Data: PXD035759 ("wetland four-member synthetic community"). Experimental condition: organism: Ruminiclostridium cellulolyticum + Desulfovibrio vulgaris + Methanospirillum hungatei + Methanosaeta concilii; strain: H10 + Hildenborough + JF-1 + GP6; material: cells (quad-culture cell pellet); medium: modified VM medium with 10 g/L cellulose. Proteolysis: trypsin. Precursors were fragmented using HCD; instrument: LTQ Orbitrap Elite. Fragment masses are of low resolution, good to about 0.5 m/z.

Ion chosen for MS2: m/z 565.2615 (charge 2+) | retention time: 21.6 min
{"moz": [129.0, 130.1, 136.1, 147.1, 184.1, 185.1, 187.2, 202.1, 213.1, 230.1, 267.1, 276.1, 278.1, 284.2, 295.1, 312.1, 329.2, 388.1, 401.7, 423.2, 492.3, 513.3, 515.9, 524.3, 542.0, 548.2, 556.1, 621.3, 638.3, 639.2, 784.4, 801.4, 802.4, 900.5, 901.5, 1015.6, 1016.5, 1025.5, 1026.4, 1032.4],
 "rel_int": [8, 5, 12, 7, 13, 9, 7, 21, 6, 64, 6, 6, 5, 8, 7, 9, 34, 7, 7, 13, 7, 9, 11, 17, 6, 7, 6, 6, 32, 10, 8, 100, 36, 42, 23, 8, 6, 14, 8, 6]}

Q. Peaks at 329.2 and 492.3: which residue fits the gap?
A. That is a gap of 163.1, so it matches tyrosine (Y) (residue mass 163.1).

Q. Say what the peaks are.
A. 147.1 is y(1), 276.1 is y(2), 423.2 is y(3), 524.3 is y(4), 638.3 is y(5), 801.4 is y(6), 900.5 is y(7), 1015.6 is y(8), 230.1 is b(2), 329.2 is b(3), 492.3 is b(4), 129.0 is y(1)-18, 621.3 is y(5)-17, 784.4 is y(6)-17, 213.1 is b(2)-17, 312.1 is b(3)-17, 202.1 is a(2), 136.1 is imm Y, 639.2 is y(5) M+1, 802.4 is y(6) M+1, 901.5 is y(7) M+1, 1016.5 is y(8) M+1

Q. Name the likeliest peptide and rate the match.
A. NDVYNTFEK, high

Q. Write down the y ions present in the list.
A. y1, y2, y3, y4, y5, y6, y7 and y8.

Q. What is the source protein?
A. Transcriptional regulator, RpiR family (Ccel_1734, B8I2U2, Ruminiclostridium cellulolyticum), residues 268 to 276.

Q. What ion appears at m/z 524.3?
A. At m/z 524.3: y(4), corresponding to the last 4 residues (TFEK), charge 1+.